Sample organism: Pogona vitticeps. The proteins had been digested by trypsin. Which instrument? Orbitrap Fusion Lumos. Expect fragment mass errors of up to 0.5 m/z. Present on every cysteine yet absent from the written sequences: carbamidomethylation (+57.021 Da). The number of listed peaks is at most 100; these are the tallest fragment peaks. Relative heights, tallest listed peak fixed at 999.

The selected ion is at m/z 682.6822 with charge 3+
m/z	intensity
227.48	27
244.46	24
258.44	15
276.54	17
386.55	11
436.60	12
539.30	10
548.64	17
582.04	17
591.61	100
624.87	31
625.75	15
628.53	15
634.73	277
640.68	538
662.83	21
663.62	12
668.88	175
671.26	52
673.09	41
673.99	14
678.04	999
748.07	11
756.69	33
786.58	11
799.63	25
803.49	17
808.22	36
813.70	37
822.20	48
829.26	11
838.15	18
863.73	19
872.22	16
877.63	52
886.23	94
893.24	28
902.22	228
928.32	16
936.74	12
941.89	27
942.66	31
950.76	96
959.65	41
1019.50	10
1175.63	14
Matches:
* SRPTSRGERSEQASIQEK (90%)
Mods: none; Calculated monoisotopic mass: 2045.0250 Da; Precursor error: -0.1 ppm; Backbone bonds with an ion: 6 of 17; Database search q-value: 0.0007; Protein match: Myotilin isoform X1 (MYOT, A0ABM5FLE2); Residues: 368-385; Observed mass: 2045.025 Da
What each peak is: 1019.50 = y_9 | 1175.63 = y_10 +R | 902.22 = y_16 2+ | 822.20 = b_15 2+ | 886.23 = b_16 2+ +Q | 950.76 = b_17 2+ +E